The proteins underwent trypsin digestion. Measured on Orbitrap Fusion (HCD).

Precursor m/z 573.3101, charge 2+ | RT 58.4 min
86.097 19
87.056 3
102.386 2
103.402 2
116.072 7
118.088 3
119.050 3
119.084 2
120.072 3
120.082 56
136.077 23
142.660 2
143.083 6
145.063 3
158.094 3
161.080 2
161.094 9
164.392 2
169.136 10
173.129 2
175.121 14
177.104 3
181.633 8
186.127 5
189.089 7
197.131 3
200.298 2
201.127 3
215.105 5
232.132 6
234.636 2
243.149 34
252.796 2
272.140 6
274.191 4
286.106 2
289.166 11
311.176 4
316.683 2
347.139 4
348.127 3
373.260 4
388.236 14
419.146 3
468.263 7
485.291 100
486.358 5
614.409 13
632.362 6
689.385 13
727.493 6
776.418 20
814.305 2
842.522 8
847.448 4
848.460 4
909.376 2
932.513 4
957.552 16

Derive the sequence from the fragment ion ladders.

The 2+ precursor at m/z 573.3101 corresponds to a neutral mass of 1144.606 Da.

y series, read from the C-terminus, beginning at water plus a proton (19.018):
y1 175.121: +156.103 = R
y2 274.191: +99.070 = V
y3 373.260: +99.069 = V
y5 614.409: +241.149 = a mass that would fit L/I + Q
y6 727.493: +113.084 = L/I
y7 842.522: +115.029 = D
y8 957.552: +115.030 = D
Beyond the last y ion, up to the whole peptide (MH+): 188.06 = a mass that would fit G + M, or S + T

The b series is read from the N-terminus and starts from a proton (1.007):
b2 189.089: +188.082 = a mass that would fit G + M, or S + T
b4 419.146: +230.057 = maybe D + D

What the steps support is {188.082}DDL{241.149}VVR; they leave the rest open. L is written for L/I.

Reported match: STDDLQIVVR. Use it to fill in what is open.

188.082: ST, 188.080 by calculation
241.149: QI, 241.143 by calculation
Whole peptide: calculated 1144.609 Da, measured 1144.606.

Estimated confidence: 0.99
Peak labels: 86.097: imm. L/I; 957.552: y8; 175.121: y1; 614.409: y5; 161.094: a2; 842.522: y7; 189.089: b2; 727.493: y6; 373.260: y3; 274.191: y2; 158.094: y1-NH3; 419.146: b4; 286.106: b3-H2O